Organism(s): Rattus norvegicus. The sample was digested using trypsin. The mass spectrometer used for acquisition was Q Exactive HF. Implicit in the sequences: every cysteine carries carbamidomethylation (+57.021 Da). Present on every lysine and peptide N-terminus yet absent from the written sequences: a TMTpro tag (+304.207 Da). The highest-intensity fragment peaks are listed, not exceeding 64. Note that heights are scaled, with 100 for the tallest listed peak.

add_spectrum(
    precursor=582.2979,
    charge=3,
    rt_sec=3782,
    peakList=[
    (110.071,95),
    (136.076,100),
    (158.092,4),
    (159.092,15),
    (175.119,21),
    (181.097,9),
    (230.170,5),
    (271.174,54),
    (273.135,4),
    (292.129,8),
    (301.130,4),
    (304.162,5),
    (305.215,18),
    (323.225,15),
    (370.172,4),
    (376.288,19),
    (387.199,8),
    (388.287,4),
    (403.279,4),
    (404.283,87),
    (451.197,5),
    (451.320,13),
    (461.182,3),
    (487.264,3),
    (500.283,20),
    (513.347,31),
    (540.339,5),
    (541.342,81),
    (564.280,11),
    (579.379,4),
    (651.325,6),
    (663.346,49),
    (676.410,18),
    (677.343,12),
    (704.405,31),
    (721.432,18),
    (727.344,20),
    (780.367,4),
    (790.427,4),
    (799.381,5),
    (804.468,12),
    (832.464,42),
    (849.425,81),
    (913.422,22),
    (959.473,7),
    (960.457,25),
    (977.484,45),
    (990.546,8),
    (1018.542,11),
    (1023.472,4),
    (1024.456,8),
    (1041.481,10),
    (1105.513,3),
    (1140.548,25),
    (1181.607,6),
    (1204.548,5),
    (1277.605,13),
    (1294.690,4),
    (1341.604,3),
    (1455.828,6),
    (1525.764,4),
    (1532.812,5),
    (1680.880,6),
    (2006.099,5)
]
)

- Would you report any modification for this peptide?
  Yes, list oxidation on M8.

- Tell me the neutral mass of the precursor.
  Mass (neutral) 1743.872 Da, computed as (m/z − 1.00728) × 3.

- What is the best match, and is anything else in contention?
  VHYQWYLM(ox)ER
Estimated confidence: secure
Other possibilities: -

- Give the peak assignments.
  y1 = 175.12; y2 = 304.16; y3 = 451.20; y4 = 564.28; y5 = 727.34; y6 = 913.42; y7 = 1041.48; y8 = 1204.55; y9 = 1341.60; b1 = 404.28; b2 = 541.34; b2^2+ = 271.17; b3 = 704.41; b4 = 832.46; b5 = 1018.54; b6 = 1181.61; b7 = 1294.69; y1-NH3 = 158.09; y3-CH4SO = 387.20; y4-CH4SO = 500.28; y5-CH4SO = 663.35; y6-CH4SO = 849.43; y7-CH4SO = 977.48; y7-H2O = 1023.47; y7-NH3 = 1024.46; y8-CH4SO = 1140.55; y9-CH4SO = 1277.61; a1 = 376.29; a2 = 513.35; a3 = 676.41; a4 = 804.47; a5 = 990.55; HY-CO internal = 273.14; YQ internal = 292.13; HY internal = 301.13; imm(H) = 110.07; imm(Y) = 136.08; imm(W) = 159.09; whole tag = 305.22